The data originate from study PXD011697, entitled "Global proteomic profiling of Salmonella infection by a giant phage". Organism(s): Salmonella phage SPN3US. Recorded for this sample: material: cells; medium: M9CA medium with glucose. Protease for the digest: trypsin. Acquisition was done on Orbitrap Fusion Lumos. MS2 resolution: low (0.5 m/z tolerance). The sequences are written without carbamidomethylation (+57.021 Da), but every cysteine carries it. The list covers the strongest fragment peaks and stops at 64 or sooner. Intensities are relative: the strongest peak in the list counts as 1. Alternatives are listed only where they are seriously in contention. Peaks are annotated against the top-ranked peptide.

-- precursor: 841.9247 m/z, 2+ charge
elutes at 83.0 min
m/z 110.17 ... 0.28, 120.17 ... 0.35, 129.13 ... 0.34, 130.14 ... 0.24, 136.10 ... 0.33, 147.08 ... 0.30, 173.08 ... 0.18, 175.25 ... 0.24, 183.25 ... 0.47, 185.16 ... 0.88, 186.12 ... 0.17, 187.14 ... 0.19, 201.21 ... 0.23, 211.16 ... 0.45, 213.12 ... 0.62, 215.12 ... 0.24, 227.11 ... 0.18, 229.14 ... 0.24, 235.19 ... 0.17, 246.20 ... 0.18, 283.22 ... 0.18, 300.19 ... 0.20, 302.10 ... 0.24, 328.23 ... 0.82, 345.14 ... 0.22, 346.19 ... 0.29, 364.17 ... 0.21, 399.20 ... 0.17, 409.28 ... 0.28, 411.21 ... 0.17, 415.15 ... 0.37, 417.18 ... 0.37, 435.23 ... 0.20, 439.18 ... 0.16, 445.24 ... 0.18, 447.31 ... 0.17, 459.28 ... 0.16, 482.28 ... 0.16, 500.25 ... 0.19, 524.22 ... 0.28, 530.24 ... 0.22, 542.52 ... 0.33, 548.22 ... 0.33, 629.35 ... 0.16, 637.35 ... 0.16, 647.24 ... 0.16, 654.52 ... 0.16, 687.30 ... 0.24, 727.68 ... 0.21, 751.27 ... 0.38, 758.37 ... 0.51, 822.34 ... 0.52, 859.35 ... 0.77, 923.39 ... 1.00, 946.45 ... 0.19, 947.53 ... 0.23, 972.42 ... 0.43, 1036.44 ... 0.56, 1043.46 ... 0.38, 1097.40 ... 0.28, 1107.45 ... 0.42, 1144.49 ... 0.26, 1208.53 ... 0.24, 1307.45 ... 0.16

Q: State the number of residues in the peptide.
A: Residues: 15.

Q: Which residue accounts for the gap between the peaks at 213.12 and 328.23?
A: That is a gap of 115.11, so it matches aspartate (D) (residue mass 115.03).

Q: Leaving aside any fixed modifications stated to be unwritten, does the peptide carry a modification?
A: Yes. Modification list: oxidation on M13.

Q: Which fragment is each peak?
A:
923.39 → y8
185.16 → a2
328.23 → b3
213.12 → b2
1036.44 → y9
822.34 → y7
1107.45 → y10
751.27 → y6
120.17 → imm F
548.22 → a5
409.28 → y3
524.22 → y4
1208.53 → y11
300.19 → a3
447.31 → a4
637.35 → y5
647.24 → b6
629.35 → b6-H2O

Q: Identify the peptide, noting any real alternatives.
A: LVDFTALTANLDM[Oxidation]SR (firm)

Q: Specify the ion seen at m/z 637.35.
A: It is y5 at m/z 637.35: the last 5 residues (LDMSR), charge 1+.

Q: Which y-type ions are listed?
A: y3, y4, y5, y6, y7, y8, y9, y10 and y11.

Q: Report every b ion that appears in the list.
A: b2, b3 and b6.

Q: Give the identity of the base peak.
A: m/z 923.39 is due to y8, that is, the last 8 residues (TANLDMSR), charge 1+.